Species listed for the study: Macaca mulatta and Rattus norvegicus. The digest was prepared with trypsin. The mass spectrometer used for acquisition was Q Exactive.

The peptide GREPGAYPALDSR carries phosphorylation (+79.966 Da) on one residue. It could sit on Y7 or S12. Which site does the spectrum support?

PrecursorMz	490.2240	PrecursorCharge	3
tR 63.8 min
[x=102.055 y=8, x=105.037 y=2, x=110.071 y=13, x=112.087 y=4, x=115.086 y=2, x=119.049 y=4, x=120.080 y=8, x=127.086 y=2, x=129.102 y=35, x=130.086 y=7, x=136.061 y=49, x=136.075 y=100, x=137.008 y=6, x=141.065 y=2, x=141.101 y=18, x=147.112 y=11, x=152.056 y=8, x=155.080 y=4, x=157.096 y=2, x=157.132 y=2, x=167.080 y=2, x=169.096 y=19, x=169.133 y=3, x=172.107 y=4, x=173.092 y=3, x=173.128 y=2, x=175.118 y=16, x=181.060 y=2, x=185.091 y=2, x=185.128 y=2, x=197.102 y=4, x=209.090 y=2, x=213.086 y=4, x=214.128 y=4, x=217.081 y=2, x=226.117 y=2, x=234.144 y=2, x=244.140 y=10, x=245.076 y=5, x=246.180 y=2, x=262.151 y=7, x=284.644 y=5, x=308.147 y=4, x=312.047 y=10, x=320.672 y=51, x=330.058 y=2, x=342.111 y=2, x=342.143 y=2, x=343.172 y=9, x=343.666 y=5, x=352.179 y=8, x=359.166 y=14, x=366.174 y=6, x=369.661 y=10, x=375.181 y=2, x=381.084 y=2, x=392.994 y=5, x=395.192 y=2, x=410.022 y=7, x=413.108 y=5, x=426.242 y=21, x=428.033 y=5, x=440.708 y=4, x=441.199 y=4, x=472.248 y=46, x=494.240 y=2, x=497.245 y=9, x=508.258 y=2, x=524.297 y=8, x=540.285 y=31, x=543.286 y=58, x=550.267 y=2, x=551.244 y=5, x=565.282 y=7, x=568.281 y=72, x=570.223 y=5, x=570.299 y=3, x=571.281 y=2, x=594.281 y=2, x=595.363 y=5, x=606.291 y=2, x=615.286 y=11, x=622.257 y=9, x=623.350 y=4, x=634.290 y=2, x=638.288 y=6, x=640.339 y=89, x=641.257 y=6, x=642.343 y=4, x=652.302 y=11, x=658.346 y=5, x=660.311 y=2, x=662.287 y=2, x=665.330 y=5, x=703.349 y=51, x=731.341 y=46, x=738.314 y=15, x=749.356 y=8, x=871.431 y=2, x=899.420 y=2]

It is on S12, making the peptide GREPGAYPALDS(ph)R. Take y6^2 at 369.661, b7 at 731.341 and y6 at 738.314: this evidence fits S12 and not Y7.

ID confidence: firm
Peak identities:
ion	m/z
E immonium	102.055
R-17 immonium	112.087
int(PG-28)	127.086
Y immonium	136.075
int(PA-28)	141.101
int(PG)	155.080
int(AL-28)	157.132
int(PA)	169.096
y1	175.118
int(AL)	185.128
b2-17	197.102
b2	214.128
int(PGA)	226.117
y2-98	244.140
b6^2	284.644
y6-98^2	320.672
y2	342.111
b3	343.172
y3-98	359.166
b7^2	366.174
y6^2	369.661
y4-98	472.248
b5	497.245
a6	540.285
y5-98	543.286
b6-18	550.267
b6	568.281
y4	570.223
y6-98	640.339
y5	641.257
a7	703.349
b7	731.341
y6	738.314
a9	871.431
b9	899.420